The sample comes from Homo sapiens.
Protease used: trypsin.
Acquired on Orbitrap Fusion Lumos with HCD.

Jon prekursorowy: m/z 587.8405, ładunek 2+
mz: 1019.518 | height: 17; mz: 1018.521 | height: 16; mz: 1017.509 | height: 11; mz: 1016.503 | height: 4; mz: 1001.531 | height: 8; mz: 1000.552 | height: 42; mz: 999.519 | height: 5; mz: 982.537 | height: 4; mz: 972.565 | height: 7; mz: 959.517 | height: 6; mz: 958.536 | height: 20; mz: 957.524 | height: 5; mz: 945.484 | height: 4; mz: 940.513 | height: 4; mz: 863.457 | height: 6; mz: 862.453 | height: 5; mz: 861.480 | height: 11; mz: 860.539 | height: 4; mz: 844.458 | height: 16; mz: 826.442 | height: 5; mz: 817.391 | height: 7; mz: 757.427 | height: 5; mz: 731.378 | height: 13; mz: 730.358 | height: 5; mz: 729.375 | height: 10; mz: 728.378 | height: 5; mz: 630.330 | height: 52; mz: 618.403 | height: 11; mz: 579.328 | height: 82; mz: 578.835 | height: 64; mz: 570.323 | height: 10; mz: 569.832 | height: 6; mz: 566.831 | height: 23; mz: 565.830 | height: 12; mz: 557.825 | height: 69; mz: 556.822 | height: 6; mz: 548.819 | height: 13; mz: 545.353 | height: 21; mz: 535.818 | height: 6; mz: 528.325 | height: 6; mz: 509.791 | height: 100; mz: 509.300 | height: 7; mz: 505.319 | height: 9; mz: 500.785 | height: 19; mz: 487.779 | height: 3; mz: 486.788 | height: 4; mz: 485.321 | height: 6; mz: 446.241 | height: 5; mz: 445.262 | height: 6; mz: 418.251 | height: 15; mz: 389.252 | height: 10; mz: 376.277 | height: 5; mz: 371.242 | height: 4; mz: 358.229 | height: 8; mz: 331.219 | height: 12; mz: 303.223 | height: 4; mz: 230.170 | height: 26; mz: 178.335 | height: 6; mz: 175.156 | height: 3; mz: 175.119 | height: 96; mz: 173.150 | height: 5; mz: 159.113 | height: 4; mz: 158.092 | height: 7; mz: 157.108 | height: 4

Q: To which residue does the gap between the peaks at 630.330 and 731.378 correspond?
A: The step is 101.048; threonine (T) has residue mass 101.048 and matches it.

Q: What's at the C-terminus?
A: Arginine (R)

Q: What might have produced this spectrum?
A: (+229.16)-TSPDTLRR (confidence 0.95)

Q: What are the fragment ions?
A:
y1	175.12
y4	545.35
y6	757.43
b1	331.22
b2	418.25
b4	630.33
b5	731.38
b6	844.46
b7	1000.55
b7(2+)	500.79
y1-H2O	157.11
y1-NH3	158.09
y4-NH3	528.33
b6-H2O	826.44
a1	303.22
a7	972.57
precursor-H2O(2+)	578.84
precursor-NH3(2+)	579.33
int TLR	371.24
tag ion	230.17